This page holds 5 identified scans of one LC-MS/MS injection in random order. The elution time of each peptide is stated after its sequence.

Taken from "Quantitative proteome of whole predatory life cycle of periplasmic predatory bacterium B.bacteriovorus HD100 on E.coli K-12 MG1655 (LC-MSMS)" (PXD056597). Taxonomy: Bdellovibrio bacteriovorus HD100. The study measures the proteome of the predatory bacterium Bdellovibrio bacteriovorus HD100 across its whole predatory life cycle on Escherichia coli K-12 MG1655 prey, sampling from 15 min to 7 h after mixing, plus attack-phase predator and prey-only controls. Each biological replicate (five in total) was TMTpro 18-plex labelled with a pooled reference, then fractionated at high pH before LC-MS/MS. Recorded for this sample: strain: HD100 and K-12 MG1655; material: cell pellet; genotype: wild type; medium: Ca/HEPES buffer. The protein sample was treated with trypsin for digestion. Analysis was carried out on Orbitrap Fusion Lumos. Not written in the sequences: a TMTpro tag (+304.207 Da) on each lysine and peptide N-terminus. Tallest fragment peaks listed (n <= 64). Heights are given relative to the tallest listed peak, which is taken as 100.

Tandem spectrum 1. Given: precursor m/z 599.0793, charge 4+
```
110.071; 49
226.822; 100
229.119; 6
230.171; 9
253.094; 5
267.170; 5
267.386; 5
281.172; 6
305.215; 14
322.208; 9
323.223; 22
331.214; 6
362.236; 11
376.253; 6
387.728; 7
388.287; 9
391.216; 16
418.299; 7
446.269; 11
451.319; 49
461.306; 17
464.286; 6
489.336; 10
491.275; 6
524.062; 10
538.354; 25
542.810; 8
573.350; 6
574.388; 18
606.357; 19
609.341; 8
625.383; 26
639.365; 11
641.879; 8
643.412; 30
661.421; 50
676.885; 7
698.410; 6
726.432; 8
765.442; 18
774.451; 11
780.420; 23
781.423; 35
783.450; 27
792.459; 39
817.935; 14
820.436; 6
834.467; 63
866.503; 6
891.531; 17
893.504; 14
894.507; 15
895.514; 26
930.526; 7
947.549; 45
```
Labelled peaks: {"451.32": "y(1) +K", "538.35": "y(2) +S", "625.38": "y(3) +S", "726.43": "y(4) +T", "783.45": "y(5) +G", "930.53": "y(6) +F", "362.24": "b(1) +G", "461.31": "b(2) +V", "574.39": "b(3) +I", "661.42": "b(4) +S", "792.46": "b(5) +M", "891.53": "b(6) +V", "765.44": "y(5)-H2O", "643.41": "b(4)-H2O", "774.45": "b(5)-H2O", "305.22": "cleaved tag"}
Putative peptide: GVISMVVSSANNFGTSSK (near certain, 99%)
RT: 85.1 min

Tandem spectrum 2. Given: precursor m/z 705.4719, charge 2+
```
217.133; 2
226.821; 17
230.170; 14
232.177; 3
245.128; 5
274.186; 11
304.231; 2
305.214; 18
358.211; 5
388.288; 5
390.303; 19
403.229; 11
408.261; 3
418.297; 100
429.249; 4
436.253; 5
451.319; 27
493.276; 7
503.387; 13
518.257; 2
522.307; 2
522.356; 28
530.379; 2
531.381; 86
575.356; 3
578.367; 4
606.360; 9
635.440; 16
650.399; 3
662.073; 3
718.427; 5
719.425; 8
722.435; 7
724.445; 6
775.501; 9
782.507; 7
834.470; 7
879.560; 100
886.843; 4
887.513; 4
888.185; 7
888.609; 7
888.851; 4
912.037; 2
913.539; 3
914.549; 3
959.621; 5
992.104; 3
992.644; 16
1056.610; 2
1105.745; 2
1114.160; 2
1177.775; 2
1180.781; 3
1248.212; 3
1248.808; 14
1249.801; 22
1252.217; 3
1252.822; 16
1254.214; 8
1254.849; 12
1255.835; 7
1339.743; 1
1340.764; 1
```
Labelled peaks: {"451.32": "y(1) +K", "522.36": "y(2) +A", "635.44": "y(3) +L", "782.51": "y(4) +F", "879.56": "y(5) +P", "992.64": "y(6) +I", "418.30": "b(1) +L", "531.38": "b(2) +I", "775.50": "b(4) +PF", "959.62": "b(6) +LA", "390.30": "a(1)", "503.39": "a(2)", "217.13": "PF-CO internal", "245.13": "PF internal", "358.21": "IPF internal", "429.25": "PFLA internal", "305.21": "cleaved tag"}
Putative peptide: LIPFLAK (near certain, 99%)
Probable second peptide in the scan: MGLVEPLKELFKDEVR, charge 4, m/z 704.67; its peaks: y(2) 274.19, y(3) 403.23, b(2) 493.28, y(4) 518.26, b(3) 606.36, b(5) 834.47, y(8) 1339.74
RT: 88.8 min

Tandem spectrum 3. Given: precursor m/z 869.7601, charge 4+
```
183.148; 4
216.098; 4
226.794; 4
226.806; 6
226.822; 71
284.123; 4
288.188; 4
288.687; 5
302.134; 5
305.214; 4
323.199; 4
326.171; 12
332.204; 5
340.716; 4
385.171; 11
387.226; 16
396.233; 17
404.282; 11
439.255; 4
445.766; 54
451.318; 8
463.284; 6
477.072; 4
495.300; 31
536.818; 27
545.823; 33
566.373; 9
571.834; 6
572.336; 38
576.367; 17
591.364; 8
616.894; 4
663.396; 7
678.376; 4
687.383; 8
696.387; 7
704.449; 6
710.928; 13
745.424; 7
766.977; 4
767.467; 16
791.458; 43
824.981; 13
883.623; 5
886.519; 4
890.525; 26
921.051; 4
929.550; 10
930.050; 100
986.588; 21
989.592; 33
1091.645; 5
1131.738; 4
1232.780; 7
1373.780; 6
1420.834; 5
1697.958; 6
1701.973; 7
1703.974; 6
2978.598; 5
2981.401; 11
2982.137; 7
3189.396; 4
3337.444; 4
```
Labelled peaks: {"451.32": "y(1) +K", "883.62": "y(2) +K", "1131.74": "y(4) +TF", "566.37": "y(4)++", "1232.78": "y(5) +T", "616.89": "y(5)++", "1420.83": "y(7) +GM", "710.93": "y(7)++", "767.47": "y(8)++ +L", "824.98": "y(9)++ +D", "930.05": "y(11)++ +PI", "986.59": "y(12)++ +L", "463.28": "b(2) +SA", "576.37": "b(3) +I", "663.40": "b(4) +S", "791.46": "b(5) +Q", "890.53": "b(6) +V", "989.59": "b(7) +V", "921.05": "y(11)-H2O++", "1697.96": "b(14)-NH3", "216.10": "SQ internal", "284.12": "TAE-H2O internal", "302.13": "TAE internal", "326.17": "PID internal", "439.26": "LPID internal", "305.21": "cleaved tag"}
Putative peptide: SAISQVVTAETLLPIDLGMTTFKK (near certain, 99%)
RT: 93.6 min

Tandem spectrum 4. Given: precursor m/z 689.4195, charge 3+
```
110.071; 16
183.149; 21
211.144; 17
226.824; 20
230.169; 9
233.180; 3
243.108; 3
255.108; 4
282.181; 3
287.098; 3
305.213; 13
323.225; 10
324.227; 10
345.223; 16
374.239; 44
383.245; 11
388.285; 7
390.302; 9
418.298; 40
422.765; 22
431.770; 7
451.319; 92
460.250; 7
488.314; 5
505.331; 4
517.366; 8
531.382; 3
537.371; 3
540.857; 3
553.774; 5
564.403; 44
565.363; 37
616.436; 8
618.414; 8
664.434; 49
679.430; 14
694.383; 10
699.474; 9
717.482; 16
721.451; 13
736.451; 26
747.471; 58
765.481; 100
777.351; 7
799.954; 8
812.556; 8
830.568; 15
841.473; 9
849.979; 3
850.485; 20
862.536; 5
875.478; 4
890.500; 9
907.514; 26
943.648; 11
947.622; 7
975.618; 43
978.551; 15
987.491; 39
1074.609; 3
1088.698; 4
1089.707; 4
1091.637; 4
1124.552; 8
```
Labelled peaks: {"451.32": "y(1) +K", "564.40": "y(2) +I", "679.43": "y(3) +D", "736.45": "y(4) +G", "850.49": "y(5) +N", "907.51": "y(6) +G", "978.55": "y(7) +A", "1091.64": "y(8) +I", "418.30": "b(1) +I", "565.36": "b(2) +F", "664.43": "b(3) +V", "765.48": "b(4) +T", "862.54": "b(5) +P", "975.62": "b(6) +I", "1088.70": "b(7) +I", "1074.61": "y(8)-NH3", "747.47": "b(4)-H2O", "390.30": "a(1)", "537.37": "a(2)", "947.62": "a(6)", "183.15": "PI-CO internal", "211.14": "PI internal", "243.11": "AGN internal", "287.10": "NGD internal", "324.23": "PII internal", "305.21": "cleaved tag", "1089.71": "b(7) M+1"}
Putative peptide: IFVTPIIAGNGDIK (near certain, 99%)
RT: 86.7 min

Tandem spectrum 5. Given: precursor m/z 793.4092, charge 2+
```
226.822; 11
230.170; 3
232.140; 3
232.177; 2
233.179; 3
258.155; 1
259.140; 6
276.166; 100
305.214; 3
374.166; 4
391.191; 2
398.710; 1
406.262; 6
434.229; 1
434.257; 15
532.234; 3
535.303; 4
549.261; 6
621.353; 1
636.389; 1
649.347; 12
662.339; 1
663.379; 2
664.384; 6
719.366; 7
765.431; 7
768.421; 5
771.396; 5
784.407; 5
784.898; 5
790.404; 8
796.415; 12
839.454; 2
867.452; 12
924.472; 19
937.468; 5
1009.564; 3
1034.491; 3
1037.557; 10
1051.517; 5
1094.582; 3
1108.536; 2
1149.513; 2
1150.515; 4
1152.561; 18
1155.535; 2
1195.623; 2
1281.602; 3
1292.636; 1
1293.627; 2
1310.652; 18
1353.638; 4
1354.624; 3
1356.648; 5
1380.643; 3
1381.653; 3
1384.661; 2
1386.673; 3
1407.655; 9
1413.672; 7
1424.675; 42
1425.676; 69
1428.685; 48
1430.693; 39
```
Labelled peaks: {"276.17": "y(2) +TR", "391.19": "y(3) +D", "549.26": "y(5) +GT", "662.34": "y(6) +I", "719.37": "y(7) +G", "790.40": "y(8) +A", "937.47": "y(9) +F", "1051.52": "y(10) +N", "1152.56": "y(11) +T", "434.26": "b(1) +E", "535.30": "b(2) +T", "649.35": "b(3) +N", "796.42": "b(4) +F", "867.45": "b(5) +A", "924.47": "b(6) +G", "1037.56": "b(7) +I", "1094.58": "b(8) +G", "1195.62": "b(9) +T", "1310.65": "b(10) +D", "258.16": "y(2)-H2O", "259.14": "y(2)-NH3", "374.17": "y(3)-NH3", "532.23": "y(5)-NH3", "1034.49": "y(10)-NH3", "1292.64": "b(10)-H2O", "1293.63": "b(10)-NH3", "406.26": "a(1)", "621.35": "a(3)", "768.42": "a(4)", "839.45": "a(5)", "1009.56": "a(7)", "784.41": "parent-H2O++", "784.90": "parent-NH3++", "305.21": "cleaved tag"}
Putative peptide: ETNFAGIGTDTR (near certain, 99%)
RT: 54.1 min